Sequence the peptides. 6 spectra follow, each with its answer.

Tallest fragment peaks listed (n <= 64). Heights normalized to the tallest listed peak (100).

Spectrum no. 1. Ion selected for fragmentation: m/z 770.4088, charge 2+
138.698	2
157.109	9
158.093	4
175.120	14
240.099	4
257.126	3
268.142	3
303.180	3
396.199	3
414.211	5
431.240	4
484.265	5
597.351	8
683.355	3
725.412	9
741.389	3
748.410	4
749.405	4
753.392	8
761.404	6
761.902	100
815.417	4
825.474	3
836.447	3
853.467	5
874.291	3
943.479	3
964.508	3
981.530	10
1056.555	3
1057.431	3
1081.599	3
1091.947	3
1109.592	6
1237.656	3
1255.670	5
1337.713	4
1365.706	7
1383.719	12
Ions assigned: 175.120: y1 | 303.180: y3 | 431.240: y4 | 815.417: y7 | 943.479: y8 | 1056.555: y9 | 1255.670: y11 | 1383.719: y12 | 484.265: b4 | 597.351: b5 | 725.412: b6 | 853.467: b7 | 981.530: b8 | 1109.592: b9 | 1237.656: b10 | 1365.706: b12 | 683.355: b12++ | 157.109: y1-H2O | 158.093: y1-NH3 | 414.211: y4-NH3 | 268.142: b2-NH3 | 396.199: b3-NH3 | 836.447: b7-NH3 | 964.508: b8-NH3 | 825.474: a7 | 1081.599: a9 | 1337.713: a12 | 761.404: precursor-H2O++ | 761.902: precursor-NH3++ | 257.126: int. QQ
Top candidate: RQQALQQQQQGAR
Probability: 0.99
Modifications: none
Cleavages seen: 10 of 12
From protein: Cyclin-T-like (LOC113504303, A0A7E5WQB7)
Observed mass: 1538.803 Da

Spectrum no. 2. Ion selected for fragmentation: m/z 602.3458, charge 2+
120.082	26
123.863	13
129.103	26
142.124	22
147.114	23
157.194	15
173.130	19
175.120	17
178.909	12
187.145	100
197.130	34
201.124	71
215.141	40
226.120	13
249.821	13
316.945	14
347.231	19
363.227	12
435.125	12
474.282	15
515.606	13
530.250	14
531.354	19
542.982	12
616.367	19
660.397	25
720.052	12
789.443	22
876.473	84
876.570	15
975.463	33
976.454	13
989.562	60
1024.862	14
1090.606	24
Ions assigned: 147.114: y1 | 347.231: y3 | 531.354: y5 | 660.397: y6 | 789.443: y7 | 876.473: y8 | 989.562: y9 | 1090.606: y10 | 215.141: b2 | 129.103: y1-H2O | 197.130: b2-H2O | 187.145: a2 | 173.130: int. LS-CO | 201.124: int. LS
Top candidate: ITLSEELATVK
Probability: 0.99
Modifications: none
Cleavages seen: 8 of 10
From protein: Rho-associated protein kinase let-502 (LOC113493196, A0A7E5VF05)
Observed mass: 1202.677 Da

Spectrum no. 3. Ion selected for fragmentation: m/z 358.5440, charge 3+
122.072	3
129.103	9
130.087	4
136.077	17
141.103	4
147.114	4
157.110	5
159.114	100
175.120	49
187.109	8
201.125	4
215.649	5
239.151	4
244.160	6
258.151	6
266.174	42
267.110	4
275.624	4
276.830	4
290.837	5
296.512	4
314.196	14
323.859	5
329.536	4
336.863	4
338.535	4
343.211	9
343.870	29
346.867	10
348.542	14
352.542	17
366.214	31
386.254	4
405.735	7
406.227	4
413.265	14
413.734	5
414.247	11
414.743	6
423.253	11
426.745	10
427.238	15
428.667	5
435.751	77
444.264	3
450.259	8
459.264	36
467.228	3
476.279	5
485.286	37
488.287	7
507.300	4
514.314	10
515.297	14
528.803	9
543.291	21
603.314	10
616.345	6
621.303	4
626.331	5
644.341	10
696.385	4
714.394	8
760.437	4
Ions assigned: 175.120: y1 | 215.649: y3++ | 266.174: y4++ | 366.214: y6++ | 444.264: y7++ | 296.512: y7+++ | 329.536: y8+++ | 187.109: b2 | 343.211: b3 | 414.247: b4 | 543.291: b5 | 644.341: b6 | 450.259: b8++ | 157.110: y1-H2O | 314.196: y2-NH3 | 413.265: y3-NH3 | 514.314: y4-NH3 | 714.394: y6-NH3 | 435.751: y7-NH3++ | 485.286: y8-NH3++ | 626.331: b6-H2O | 159.114: a2 | 386.254: a4 | 515.297: a5 | 616.345: a6 | 352.542: precursor-H2O+++ | 201.125: int. TV
Top candidate: SVRAETVRR
Probability: 0.99
Modifications: none
Cleavages seen: 7 of 8
From protein: 40S ribosomal protein S10 (LOC113508227, A0A7E5X3M5)
Observed mass: 1072.610 Da

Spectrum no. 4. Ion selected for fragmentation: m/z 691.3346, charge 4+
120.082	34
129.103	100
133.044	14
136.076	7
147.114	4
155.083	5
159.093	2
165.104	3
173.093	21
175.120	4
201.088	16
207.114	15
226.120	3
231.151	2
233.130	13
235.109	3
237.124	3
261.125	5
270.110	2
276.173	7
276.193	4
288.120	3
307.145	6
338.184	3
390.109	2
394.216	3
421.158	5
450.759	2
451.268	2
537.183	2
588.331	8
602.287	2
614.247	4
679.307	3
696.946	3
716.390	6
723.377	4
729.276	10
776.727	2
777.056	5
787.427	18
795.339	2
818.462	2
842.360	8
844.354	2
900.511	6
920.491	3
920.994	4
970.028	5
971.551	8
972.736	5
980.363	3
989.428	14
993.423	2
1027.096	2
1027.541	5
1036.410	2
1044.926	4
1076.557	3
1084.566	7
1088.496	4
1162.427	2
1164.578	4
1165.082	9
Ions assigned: 175.120: y1 | 338.184: y2 | 451.268: y3 | 588.331: y4 | 716.390: y5 | 787.427: y6 | 394.216: y6++ | 900.511: y7 | 450.759: y7++ | 971.551: y8 | 920.491: y15++ | 970.028: y16++ | 1027.541: y17++ | 1084.566: y18++ | 723.377: y18+++ | 1164.578: y19++ | 776.727: y19+++ | 201.088: b2 | 288.120: b3 | 270.110: b3-H2O | 173.093: a2 | 390.109: int. C[Carbamidomethyl]ND | 537.183: int. FC[Carbamidomethyl]ND | 120.082: Imm-F | 133.044: Imm-C(cam) | 136.076: Imm-Y | 777.056: y19+++ isotope | 920.994: y15++ isotope | 1165.082: y19++ isotope
Top candidate: AESFC[Carbamidomethyl]NDVNRPIMEQAIAQHLYR
Probability: 0.99
Modifications: carbamidomethylation on C5
Cleavages seen: 15 of 22
Observed mass: 2761.309 Da

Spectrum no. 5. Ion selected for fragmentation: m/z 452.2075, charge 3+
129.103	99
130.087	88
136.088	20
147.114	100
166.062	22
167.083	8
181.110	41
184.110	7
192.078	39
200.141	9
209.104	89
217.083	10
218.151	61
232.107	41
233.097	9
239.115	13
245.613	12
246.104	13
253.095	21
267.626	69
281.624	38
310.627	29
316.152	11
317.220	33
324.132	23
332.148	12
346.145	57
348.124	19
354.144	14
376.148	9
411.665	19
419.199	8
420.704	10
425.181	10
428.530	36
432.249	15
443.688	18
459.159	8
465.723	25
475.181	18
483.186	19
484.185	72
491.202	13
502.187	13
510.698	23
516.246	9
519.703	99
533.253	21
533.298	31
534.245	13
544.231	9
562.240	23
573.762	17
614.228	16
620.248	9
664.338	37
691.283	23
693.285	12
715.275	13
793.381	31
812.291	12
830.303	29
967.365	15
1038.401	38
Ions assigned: 147.114: y1 | 218.151: y2 | 317.220: y3 | 432.249: y4 | 533.298: y5 | 664.338: y6 | 793.381: y7 | 465.723: y8++ | 516.246: y9++ | 573.762: y10++ | 428.530: y11+++ | 209.104: b2 | 324.132: b3 | 425.181: b4 | 562.240: b5 | 281.624: b5++ | 691.283: b6 | 346.145: b6++ | 411.665: b7++ | 1038.401: b9 | 519.703: b9++ | 129.103: y1-H2O | 130.087: y1-NH3 | 200.141: y2-H2O | 544.231: b5-H2O | 510.698: b9-H2O++ | 181.110: a2 | 534.245: a5 | 217.083: int. DT | 233.097: int. MT | 239.115: int. TH | 253.095: int. HD | 316.152: int. TDV | 348.124: int. MTD | 354.144: int. HDT | 483.186: int. DTHE | 491.202: int. HDTH
Top candidate: AHDTHEMTDVAK
Probability: 0.99
Modifications: none
Cleavages seen: 11 of 11
From protein: ARF GTPase-activating protein GIT2 (LOC113504452, A0A7E5WQB4)
Observed mass: 1353.601 Da

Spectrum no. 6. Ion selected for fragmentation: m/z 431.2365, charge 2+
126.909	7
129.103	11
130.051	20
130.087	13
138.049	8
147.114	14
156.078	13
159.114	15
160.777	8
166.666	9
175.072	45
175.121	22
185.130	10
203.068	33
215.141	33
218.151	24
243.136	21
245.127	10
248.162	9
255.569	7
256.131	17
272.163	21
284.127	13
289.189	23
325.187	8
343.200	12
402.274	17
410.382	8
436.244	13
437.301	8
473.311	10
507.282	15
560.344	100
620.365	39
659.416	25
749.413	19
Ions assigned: 147.114: y1 | 218.151: y2 | 289.189: y3 | 402.274: y4 | 473.311: y5 | 560.344: y6 | 659.416: y7 | 203.068: b2 | 129.103: y1-H2O | 130.087: y1-NH3 | 272.163: y3-NH3 | 284.127: b3-H2O | 175.072: a2 | 185.130: int. AL | 343.200: int. SALA
Top candidate: DSVSALAAK
Probability: 0.99
Modifications: none
Cleavages seen: 7 of 8
From protein: MRG/MORF4L-binding protein isoform X1 (LOC113494162, A0A7E5VIN5)
Observed mass: 860.458 Da

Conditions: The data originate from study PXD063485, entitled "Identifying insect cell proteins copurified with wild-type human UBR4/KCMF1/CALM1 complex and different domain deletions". The analysed material came from Trichoplusia ni. Sample details: strain: High Five cells; material: purified recombinant human UBR4/KCMF1/CALM1 complex with copurified insect proteins; extract: HisTrap affinity and size-exclusion purification. The digesting enzyme was trypsin. The fragmentation method was HCD, and the measurements were made on Orbitrap Exploris 480.